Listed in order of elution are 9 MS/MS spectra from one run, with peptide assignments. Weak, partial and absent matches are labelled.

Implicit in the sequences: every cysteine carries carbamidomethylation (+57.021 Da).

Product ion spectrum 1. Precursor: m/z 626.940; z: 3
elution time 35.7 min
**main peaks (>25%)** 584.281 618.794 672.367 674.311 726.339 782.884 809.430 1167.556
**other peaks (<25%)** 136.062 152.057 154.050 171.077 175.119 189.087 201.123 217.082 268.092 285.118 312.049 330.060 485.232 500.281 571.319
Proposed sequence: SEISQS(ph)PTCHTAPVER (prob. 95%)
Calculated mass: 1877.7979 Da; Intensity explained: 87%; Protein: Zinc finger FYVE domain-containing protein 16 (Zfyve16, Q80U44)
Fragment annotation: 1167.556 is y10, 618.794 is y11-H3PO4^2+, 584.281 is y10^2+, 726.339 is y13-H3PO4^2+, 782.884 is y14-H3PO4^2+, 672.367 is y6, 809.430 is y7, 500.281 is y4, 217.082 is b2, 189.087 is a2, 571.319 is y5, 485.232 is y8^2+, 175.119 is y1, 201.123 is int IS

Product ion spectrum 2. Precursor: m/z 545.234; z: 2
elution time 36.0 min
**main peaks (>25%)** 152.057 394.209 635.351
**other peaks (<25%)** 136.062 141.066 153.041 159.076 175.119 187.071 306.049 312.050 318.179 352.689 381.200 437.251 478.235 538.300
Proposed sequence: ADTS(ph)PTYVR (prob. 95%)
Calculated mass: 1088.4540 Da; Intensity explained: 56%
Fragment annotation: 635.351 is y5, 538.300 is y4, 352.689 is y6-H3PO4^2+, 437.251 is y3, 175.119 is y1, 187.071 is b2, 318.179 is y5^2+, 159.076 is a2

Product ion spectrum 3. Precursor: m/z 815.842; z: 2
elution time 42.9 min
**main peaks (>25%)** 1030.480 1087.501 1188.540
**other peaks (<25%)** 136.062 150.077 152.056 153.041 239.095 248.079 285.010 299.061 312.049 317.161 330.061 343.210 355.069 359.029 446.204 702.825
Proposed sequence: AGS(ph)FTGPSDSETAPAR (prob. 90%)
Calculated mass: 1629.6672 Da; Intensity explained: 78%; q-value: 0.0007; Protein: Centrosomal protein of 170 kDa protein B (Cep170b, Q80U49)
Fragment annotation: 1087.501 is y11, 1030.480 is y10, 1188.540 is y12, 702.825 is y14-H3PO4^2+, 446.204 is b5-H3PO4, 343.210 is y3

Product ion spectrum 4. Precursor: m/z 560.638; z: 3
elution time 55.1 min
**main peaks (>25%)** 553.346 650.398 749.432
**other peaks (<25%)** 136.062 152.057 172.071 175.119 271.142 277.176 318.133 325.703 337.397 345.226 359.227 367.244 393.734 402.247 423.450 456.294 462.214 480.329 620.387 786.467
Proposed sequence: RPLIAS(ph)PSQPPPALR (prob. 95%)
Calculated mass: 1678.8920 Da; Intensity explained: 63%; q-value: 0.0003; Protein: E3 ubiquitin-protein ligase UHRF1 (Uhrf1, Q8VDF2)
Fragment annotation: 650.398 is y6, 553.346 is y5, 620.387 is b6-H3PO4, 456.294 is y4, 480.329 is b4, 325.703 is y6^2+, 277.176 is y5^2+, 367.244 is b3, 359.227 is b7-H3PO4^2+, 175.119 is y1

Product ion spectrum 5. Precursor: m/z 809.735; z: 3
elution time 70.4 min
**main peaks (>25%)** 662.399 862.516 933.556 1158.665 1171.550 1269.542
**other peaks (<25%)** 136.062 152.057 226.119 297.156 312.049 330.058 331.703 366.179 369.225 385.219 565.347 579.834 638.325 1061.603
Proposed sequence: VERPSS(ph)PFSMAPQASLPPVPPR (prob. 60%) or VERPS(ph)SPFSMAPQASLPPVPPR (prob. 20%) or VERPSSPFS(ph)MAPQASLPPVPPR (prob. 10%)
Localization is not certain.
Protein: E3 ubiquitin-protein ligase CBL (Cbl, P22682)
Fragment annotation (best match): 662.399 is y6, 1158.665 is y11, 1269.542 is b11, 1171.550 is b11-H3PO4, 933.556 is y9, 862.516 is y8, 638.325 is b6-H3PO4, 331.703 is y6^2+, 1061.603 is y10, 565.347 is y5, 369.225 is y3, 226.119 is int PQ, 579.834 is y11^2+, 297.156 is int APQ, 385.219 is b3

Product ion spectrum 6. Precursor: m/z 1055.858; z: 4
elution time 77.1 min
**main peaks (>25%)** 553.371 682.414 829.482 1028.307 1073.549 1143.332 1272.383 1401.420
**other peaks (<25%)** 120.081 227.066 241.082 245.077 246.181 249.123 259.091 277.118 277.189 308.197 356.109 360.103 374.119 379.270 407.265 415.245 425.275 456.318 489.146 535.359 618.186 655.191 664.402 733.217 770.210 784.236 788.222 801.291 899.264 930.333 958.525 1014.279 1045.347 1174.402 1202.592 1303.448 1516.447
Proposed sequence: KEDS(ph)DEDEDEEDEDDS(ph)DEDEDDEEEDEFEPPIVK (prob. 90%)
Calculated mass: 4219.4007 Da; Intensity explained: 91%; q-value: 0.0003; Protein: Nucleolin (Ncl, P09405)
Fragment annotation: 553.371 is y5, 829.482 is y7, 1143.332 is b9, 1401.420 is b11, 1073.549 is y9, 1272.383 is b10, 1028.307 is b8, 682.414 is y6, 1516.447 is b12, 899.264 is b7, 1303.448 is b11-H3PO4, 1202.592 is y10, 958.525 is y8, 930.333 is b8-H3PO4, 1174.402 is b10-H3PO4, 664.402 is y6-H2O, 801.291 is b7-H3PO4, 784.236 is b6, 456.318 is y4, 655.191 is b5, 245.077 is int ED, 407.265 is int PPIV, 374.119 is int EDE, 356.109 is int EDE-H2O, 308.197 is int PPI, 489.146 is int DEDE, 246.181 is y2, 120.081 is immonium F, 277.118 is int EF, 277.189 is y5^2+, 360.103 is int DED, 241.082 is int EE-H2O, 259.091 is int EE, 227.066 is int ED-H2O, 249.123 is int EF-CO, 415.245 is y7^2+

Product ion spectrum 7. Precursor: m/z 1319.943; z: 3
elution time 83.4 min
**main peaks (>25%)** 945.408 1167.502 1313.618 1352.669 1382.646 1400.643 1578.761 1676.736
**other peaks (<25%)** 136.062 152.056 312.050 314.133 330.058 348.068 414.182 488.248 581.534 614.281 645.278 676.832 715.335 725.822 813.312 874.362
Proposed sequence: HSSFADTGAAPSALSPESPVLATSPEPWGPSLSAS(ph)PESR (prob. 50%) or HSSFADTGAAPSALSPESPVLATSPEPWGPSLS(ph)ASPESR (prob. 10%)
Localization is not certain.
Fragment annotation (best match): 945.408 is b10, 1400.643 is b15, 1676.736 is y15, 1578.761 is y15-H3PO4, 1313.618 is b14, 1352.669 is y13-H3PO4, 1167.502 is y11, 1382.646 is b15-H2O, 725.822 is y13^2+, 874.362 is b9, 488.248 is y4, 676.832 is y13-H3PO4^2+, 813.312 is y7, 715.335 is y7-H3PO4, 314.133 is b6-H2O^2+

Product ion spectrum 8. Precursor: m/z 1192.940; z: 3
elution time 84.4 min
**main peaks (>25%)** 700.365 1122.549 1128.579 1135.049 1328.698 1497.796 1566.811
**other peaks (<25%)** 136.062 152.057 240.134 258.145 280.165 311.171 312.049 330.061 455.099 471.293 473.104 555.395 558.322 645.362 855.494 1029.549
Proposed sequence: GISASS(ph)PLQTSIVRPAGLADFGPSSASSPLSSPLNK (prob. 70%) or GISAS(ph)SPLQTSIVRPAGLADFGPSSASSPLSSPLNK (prob. 15%)
Localization is not certain.
Protein: Chromatin-remodeling ATPase INO80 (Ino80, Q6ZPV2)
Fragment annotation (best match): 1328.698 is y27^2+, 1497.796 is y30^2+, 1128.579 is y23^2+, 1029.549 is y10, 855.494 is y8, 471.293 is y4, 645.362 is y6, 558.322 is y5, 311.171 is b4-H2O, 240.134 is b3-H2O, 258.145 is b3

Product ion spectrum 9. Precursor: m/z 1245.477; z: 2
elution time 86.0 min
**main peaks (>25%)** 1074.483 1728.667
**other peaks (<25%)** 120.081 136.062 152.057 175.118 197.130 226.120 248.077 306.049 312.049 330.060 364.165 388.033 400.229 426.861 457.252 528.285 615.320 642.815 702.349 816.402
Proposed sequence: FS(ph)FLAS(ph)DTEEEEENSSAGPGAR (prob. 40%) or FS(ph)FLASDT(ph)EEEEENSSAGPGAR (prob. 25%) or FSFLAS(ph)DT(ph)EEEEENSSAGPGAR (prob. 20%)
Localization is not certain.
Protein: Histone-lysine N-methyltransferase SETD1A (Setd1a, E9PYH6)
Fragment annotation (best match): 1074.483 is y11, 816.402 is y9, 615.320 is y7, 457.252 is y5, 528.285 is y6, 702.349 is y8, 364.165 is b3-H3PO4, 400.229 is y4, 120.081 is immonium F, 226.120 is int AGP, 175.118 is y1

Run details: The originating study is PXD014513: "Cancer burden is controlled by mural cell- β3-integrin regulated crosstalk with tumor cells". The sample analysed here came from Mus musculus. Lysis in 8 M urea, dilution to 2 M with HEPES, trypsin digestion, Oasis-HLB desalting, TiO2 phosphopeptide enrichment; LC-MS/MS on Q Exactive Plus. The sample: extract: TiO2 phosphopeptide enrichment. Protein cleavage by trypsin. The mass spectrometer was Q Exactive Plus.